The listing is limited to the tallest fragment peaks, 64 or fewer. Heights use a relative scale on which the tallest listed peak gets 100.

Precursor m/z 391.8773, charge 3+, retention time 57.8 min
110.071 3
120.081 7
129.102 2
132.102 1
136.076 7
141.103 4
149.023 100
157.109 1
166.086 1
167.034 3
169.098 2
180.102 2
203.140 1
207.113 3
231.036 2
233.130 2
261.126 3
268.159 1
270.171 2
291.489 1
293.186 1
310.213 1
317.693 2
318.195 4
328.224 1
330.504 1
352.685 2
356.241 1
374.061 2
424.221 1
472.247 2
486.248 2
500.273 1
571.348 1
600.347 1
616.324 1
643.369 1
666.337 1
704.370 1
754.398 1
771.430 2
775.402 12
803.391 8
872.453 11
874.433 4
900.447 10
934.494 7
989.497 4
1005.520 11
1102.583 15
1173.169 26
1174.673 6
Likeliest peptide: APAYQRFHAL [secure]
Chemical formula: C55H80N16O13; Monoisotopic mass: 1172.6091 Da; Mass error: +0.8 ppm; Explained intensity: 22%; Bonds covered: 7 of 9; Organism: Homo sapiens; Order taken from the database: R6-H8
Marked peaks: 110.071 -> H immonium | 120.081 -> F immonium | 132.102 -> y1 | 136.076 -> Y immonium | 141.103 -> a2 | 169.098 -> b2 | 203.140 -> y2 | 486.248 -> b8^2+ | 616.324 -> PAYQR internal | 643.369 -> y5 | 754.398 -> y6-17 | 771.430 -> y6 | 934.494 -> y7 | 1005.520 -> y8 | 1102.583 -> y9

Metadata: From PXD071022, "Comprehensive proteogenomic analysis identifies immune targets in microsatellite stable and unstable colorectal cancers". Sample species: Homo sapiens. Sample details: material: primary tumor tissue (colon); clinical group: colorectal adenocarcinoma; extract: HLA class I peptides (W6/32 immunoprecipitation). There was no protease digestion in this experiment. The spectra were recorded on Orbitrap Ascend.